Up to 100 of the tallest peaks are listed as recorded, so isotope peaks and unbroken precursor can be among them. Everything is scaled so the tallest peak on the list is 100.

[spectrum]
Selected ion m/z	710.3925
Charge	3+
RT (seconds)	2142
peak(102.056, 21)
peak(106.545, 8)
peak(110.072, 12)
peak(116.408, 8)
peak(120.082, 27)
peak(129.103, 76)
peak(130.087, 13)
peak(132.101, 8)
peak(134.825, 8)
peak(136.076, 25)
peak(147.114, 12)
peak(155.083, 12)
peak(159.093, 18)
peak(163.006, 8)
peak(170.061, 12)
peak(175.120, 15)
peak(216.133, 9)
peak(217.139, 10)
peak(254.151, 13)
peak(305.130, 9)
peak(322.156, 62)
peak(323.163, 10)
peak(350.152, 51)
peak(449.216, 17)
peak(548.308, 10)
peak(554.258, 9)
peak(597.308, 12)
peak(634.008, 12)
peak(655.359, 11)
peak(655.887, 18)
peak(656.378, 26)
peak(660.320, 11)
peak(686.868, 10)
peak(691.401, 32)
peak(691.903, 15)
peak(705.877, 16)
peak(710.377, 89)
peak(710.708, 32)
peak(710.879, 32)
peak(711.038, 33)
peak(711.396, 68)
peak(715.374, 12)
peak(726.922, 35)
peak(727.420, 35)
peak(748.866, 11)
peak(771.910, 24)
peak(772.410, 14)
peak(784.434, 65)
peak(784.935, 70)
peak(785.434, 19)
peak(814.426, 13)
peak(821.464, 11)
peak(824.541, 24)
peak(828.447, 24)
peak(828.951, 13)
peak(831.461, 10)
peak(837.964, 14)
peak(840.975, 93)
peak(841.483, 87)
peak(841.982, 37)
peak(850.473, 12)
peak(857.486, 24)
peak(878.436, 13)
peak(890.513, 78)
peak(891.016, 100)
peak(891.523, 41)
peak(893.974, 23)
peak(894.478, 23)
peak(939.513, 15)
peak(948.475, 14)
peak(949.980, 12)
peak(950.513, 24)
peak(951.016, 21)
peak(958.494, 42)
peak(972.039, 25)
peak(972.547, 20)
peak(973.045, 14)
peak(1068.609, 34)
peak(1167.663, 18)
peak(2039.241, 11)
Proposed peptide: WYVIDAAGLPLGRVATEAAR [90%]
Formula: C97H153N27O27 | Calculated monoisotopic mass: 2128.1429 Da | Error: +6.0 ppm | Bond coverage: 8 of 19 | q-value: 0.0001 | Neutral mass: 2128.156 Da
Matched peaks:
- 102.056: imm E
- 136.076: imm Y
- 159.093: imm W
- 175.120: y1
- 322.156: a2
- 323.163: a2 isotope
- 350.152: b2
- 449.216: b3
- 655.887: y13++
- 691.401: y14++
- 691.903: y14++ isotope
- 726.922: y15++
- 727.420: y15++ isotope
- 784.434: y16++
- 784.935: y16++ isotope
- 785.434: y16++ 2nd isotope
- 840.975: y17++
- 841.483: y17++ isotope
- 841.982: y17++ 2nd isotope
- 890.513: y18++
- 891.016: y18++ isotope
- 891.523: y18++ 2nd isotope
- 972.039: y19++
- 972.547: y19++ isotope
- 973.045: y19++ 2nd isotope

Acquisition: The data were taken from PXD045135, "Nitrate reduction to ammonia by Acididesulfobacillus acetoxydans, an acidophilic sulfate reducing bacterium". Taxon: Acididesulfobacillus acetoxydans. Sample conditions: strain: DSM 29876; material: cells; medium: anoxic basal medium with glycerol and yeast extract; time: mid-exponential phase; treatment: sulfate as electron acceptor (20 mM sulfate). Protein cleavage by trypsin. Acquisition details: instrument Orbitrap Exploris 480, fragmentation HCD.